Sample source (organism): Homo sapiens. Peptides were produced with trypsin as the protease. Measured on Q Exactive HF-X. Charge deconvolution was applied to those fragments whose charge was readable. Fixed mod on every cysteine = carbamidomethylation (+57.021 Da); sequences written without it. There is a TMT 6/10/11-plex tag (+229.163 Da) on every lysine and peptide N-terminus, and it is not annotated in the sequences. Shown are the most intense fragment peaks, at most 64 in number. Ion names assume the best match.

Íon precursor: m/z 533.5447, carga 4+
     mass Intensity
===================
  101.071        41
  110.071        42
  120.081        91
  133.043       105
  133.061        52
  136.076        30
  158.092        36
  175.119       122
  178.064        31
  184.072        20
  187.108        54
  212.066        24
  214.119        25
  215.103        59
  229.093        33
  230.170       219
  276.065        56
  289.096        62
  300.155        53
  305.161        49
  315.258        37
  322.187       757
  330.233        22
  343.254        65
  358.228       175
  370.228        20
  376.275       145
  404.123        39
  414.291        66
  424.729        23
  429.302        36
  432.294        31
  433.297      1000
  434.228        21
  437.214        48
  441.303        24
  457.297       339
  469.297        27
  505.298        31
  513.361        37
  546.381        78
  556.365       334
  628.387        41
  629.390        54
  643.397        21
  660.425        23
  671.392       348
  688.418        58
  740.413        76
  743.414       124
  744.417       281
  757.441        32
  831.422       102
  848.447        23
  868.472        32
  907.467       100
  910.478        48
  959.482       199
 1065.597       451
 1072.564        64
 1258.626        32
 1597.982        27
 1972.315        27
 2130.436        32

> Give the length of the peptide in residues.
Its length is 15 residues.

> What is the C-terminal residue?
It is lysine (K).

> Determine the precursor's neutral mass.
It comes to 2130.150 Da, via (m/z − 1.00728) × 4.

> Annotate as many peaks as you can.
y2 (433.297), b4 (671.392), b2 (457.297), b3 (556.365), intact tag (230.170), b6 (959.482), b1 (358.228), y1 (376.275), imm. C(cam) (133.043), b5 (831.422), y3 (546.381), b7 (1072.564), int. CQ (289.096), int. VD (215.103), int. DC (276.065), int. VD-CO (187.108), int. LAD (300.155), imm. Q (101.071), int. DCQ (404.123), a2 (429.302), int. NN (229.093), y5-NH3 (757.441), b9 (1258.626), int. VN (214.119), y4 (660.425), a1 (330.233), y4-NH3 (643.397)

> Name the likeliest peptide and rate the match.
QVVDCQLADVNNIGK
Est. probability: 99%
Other possibilities: none

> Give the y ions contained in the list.
y1, y2, y3 and y4.

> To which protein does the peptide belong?
Cytosol aminopeptidase (LAP3, P28838), residues 441 to 455.